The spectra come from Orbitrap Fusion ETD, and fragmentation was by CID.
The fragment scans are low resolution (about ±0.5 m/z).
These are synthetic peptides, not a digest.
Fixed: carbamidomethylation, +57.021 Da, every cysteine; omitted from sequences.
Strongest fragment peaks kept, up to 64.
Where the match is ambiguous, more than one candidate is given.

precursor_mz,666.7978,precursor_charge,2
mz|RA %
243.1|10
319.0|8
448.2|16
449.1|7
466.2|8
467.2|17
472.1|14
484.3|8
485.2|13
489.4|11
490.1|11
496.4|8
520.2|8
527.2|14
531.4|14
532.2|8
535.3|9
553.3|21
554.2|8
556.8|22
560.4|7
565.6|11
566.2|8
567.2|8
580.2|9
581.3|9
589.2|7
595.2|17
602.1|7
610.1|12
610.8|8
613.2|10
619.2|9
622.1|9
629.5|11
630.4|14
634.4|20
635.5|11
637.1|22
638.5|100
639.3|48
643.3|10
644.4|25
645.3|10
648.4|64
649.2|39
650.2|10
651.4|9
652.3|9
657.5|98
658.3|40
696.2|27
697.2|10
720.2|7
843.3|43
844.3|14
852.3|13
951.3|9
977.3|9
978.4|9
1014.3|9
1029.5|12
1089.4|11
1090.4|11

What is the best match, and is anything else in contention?
DSTWFTFESGR (0.99)

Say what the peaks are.
y3 = 319.0, y4 = 448.2, y5 = 595.2, y6 = 696.2, y7 = 843.3, y8 = 1029.5, y9²⁺ = 566.2, b4 = 490.1, b5 = 637.1, b8 = 1014.3, b4-H2O = 472.1, b5-H2O = 619.2, b6-H2O = 720.2, precursor-H2O²⁺ = 657.5, y6+i = 697.2, y7+i = 844.3

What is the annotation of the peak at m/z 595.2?
Identity of m/z 595.2: y5 - the last 5 residues (FESGR), charge 1+.